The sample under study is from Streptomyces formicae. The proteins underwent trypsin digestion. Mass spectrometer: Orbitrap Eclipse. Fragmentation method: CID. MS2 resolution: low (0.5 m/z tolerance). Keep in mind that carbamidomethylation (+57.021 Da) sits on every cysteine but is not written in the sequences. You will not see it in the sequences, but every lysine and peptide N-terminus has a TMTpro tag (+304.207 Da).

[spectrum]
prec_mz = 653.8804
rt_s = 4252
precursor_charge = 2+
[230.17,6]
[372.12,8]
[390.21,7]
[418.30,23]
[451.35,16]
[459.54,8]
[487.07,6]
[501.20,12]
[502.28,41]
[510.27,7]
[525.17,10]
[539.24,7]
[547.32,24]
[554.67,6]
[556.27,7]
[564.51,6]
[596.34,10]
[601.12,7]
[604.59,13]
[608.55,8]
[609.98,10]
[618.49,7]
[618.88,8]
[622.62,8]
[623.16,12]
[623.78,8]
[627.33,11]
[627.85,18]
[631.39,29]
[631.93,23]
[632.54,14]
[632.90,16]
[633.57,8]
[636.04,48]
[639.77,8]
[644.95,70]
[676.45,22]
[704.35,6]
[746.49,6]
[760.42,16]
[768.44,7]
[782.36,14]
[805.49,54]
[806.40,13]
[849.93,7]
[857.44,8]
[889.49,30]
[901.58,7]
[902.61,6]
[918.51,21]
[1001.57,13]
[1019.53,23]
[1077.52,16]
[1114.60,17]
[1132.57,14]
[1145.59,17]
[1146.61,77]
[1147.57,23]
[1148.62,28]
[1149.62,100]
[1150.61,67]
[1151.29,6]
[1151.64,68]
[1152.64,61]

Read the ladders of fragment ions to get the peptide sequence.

The precursor m/z of 653.8804 at charge 2+ translates to a neutral mass of 1305.746 Da.

The y series goes from the C-terminus, and its starting value is water plus a proton (19.018):
y? 502.28: +483.26 = a gap, not read here
y? 631.39: +129.11 = E
y? 760.42: +129.03 = E
y? 889.49: +129.07 = E
Beyond the last y ion, up to the whole peptide (MH+): 417.26 = L/I with the terminal +304.21

We read the b series from the N-terminus, starting from a proton (1.007):
b1 418.30: +417.29 = L/I with the terminal +304.21
b2 547.32: +129.02 = E
b3 676.45: +129.13 = E
b4 805.49: +129.04 = E
b5 918.51: +113.02 = L/I
b6 1019.53: +101.02 = T
b7 1132.57: +113.04 = L/I
From the end of the b ladder to the whole peptide (MH+, less water): 156.17 = R

Sequence matched: LEEELTLR (theoretical mass 1305.746 Da). The steps do not tell L from I, so the letters chosen there are not shown by the ladders.

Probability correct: 0.99
Assigned peaks: 390.21 is a1, 418.30 is b1, 502.28 is y4, 547.32 is b2, 631.39 is y5, 644.95 is prec-H2O 2+, 676.45 is b3, 760.42 is y6, 805.49 is b4, 806.40 is b4 isotope, 889.49 is y7, 918.51 is b5, 1001.57 is b6-H2O, 1019.53 is b6, 1114.60 is b7-H2O, 1132.57 is b7